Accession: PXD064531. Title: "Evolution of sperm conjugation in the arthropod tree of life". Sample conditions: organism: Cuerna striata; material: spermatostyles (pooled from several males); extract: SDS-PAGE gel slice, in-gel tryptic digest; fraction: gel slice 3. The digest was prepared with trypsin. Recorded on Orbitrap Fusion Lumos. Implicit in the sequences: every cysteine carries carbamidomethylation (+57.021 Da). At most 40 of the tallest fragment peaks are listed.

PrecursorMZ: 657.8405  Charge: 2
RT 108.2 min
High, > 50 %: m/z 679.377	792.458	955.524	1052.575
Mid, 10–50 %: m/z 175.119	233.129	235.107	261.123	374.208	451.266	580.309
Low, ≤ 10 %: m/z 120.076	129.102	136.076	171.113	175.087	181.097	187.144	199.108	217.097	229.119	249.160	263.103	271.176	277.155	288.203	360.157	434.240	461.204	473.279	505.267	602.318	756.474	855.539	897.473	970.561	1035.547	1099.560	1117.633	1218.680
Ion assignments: y1 +R 175.119, y2 +L 288.203, y3 +Y 451.266, y4 +E 580.309, y5 +V 679.377, y6 +L 792.458, y7 +Y 955.524, y8 +P 1052.575, b2 +DF 263.103, b3 +P 360.157, y2-NH3 271.176, y3-NH3 434.240, y8-NH3 1035.547, a2 235.107, int. VE 229.119, int. PY-CO 233.129, int. YL-CO 249.160, int. PY 261.123, int. YL 277.155, int. PYL 374.208, int. PYLV 473.279, int. YLVE 505.267, int. PYLVE 602.318, Y immonium 136.076
Best candidate: DFPYLVEYLR [99%]
Modifications: none
Molecular formula: C64H91N13O17
Explained intensity: 90%
Cleavages seen: 8 of 9
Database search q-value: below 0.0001
Source protein: Uncharacterized protein (g.27803, A0A1B6GI07)
Position in protein: 67-76
Residues whose order the peaks leave open: D1-F2